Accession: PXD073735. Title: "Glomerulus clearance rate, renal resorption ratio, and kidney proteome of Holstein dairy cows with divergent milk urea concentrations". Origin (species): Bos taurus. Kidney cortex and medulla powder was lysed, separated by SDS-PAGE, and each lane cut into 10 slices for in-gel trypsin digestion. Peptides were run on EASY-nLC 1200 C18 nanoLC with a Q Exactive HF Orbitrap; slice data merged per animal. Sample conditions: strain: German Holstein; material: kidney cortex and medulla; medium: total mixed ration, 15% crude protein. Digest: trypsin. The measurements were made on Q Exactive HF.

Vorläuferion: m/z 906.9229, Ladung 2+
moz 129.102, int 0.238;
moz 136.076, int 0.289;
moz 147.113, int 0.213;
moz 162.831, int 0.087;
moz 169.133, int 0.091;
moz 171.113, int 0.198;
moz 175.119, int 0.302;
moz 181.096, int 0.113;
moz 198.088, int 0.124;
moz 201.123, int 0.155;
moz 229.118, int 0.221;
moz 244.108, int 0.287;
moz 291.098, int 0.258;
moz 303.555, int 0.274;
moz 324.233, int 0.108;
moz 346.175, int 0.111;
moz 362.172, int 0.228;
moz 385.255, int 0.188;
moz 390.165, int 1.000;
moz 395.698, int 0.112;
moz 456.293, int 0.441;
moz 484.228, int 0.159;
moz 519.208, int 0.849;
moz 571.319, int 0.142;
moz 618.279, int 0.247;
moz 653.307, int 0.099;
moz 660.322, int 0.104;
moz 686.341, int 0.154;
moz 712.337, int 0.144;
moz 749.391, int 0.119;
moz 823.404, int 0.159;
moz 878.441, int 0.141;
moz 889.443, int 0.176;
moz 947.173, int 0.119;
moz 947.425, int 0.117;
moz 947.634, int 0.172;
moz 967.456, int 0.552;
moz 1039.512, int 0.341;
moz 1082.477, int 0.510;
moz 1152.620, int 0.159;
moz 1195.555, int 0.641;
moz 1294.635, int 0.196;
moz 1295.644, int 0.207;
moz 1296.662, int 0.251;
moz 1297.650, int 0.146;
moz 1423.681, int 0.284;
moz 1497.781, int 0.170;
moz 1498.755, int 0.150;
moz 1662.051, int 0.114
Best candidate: [Formyl]-DFVEVLDGSHDDAPLR
ID confidence: 90%
Competing matches: none
Theoretical neutral mass: 1811.8326 Da
Error: -0.7 ppm
Backbone bonds with an ion: 12 of 15
Source protein: Cubilin (CUBN, F1MKV7)
Location: 1675-1690
Species: Bos taurus
Neutral mass: 1811.831 Da
Assignments: 175.119 [y1]; 201.123 [internal VE-CO]; 229.118 [internal VE]; 291.098 [b2]; 362.172 [a3]; 385.255 [y3]; 390.165 [b3]; 456.293 [y4]; 484.228 [y9^2]; 519.208 [b4]; 571.319 [y5]; 618.279 [b5]; 686.341 [y6]; 712.337 [y13^2]; 823.404 [y7]; 967.456 [y9]; 1082.477 [y10]; 1294.635 [y12]; 1295.644 [y12+i]; 1423.681 [y13]